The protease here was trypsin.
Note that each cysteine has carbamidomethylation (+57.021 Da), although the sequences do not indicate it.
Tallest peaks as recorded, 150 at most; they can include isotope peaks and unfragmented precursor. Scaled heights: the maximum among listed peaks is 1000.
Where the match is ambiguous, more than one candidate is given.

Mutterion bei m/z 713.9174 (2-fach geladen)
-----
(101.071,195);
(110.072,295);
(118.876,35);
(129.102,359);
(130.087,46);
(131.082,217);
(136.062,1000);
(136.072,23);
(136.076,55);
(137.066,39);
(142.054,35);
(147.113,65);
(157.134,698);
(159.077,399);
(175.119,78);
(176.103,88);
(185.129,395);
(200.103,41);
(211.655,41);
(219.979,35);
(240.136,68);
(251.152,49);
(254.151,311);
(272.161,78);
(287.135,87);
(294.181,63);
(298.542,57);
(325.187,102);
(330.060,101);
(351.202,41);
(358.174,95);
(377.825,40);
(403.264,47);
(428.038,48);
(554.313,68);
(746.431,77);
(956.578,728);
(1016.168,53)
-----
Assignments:
y1 +K	147.113
y3 +QK	403.264
y8	956.578
b2 +AI	185.129
b3 +S	272.161
y1-H2O	129.102
y1-NH3	130.087
b3-H2O	254.151
b4-H2O	325.187
a2	157.134
int. SA-CO	131.082
int. SA	159.077
int. AQ	200.103
int. SAQ	287.135
immonium Q	101.071
Assignment: AISAQPITLEQKK (99%)
Calculated mass: 1425.8191 Da
Precursor mass error: +0.8 ppm
Explained intensity: 60%
Cleavages seen: 5 of 12
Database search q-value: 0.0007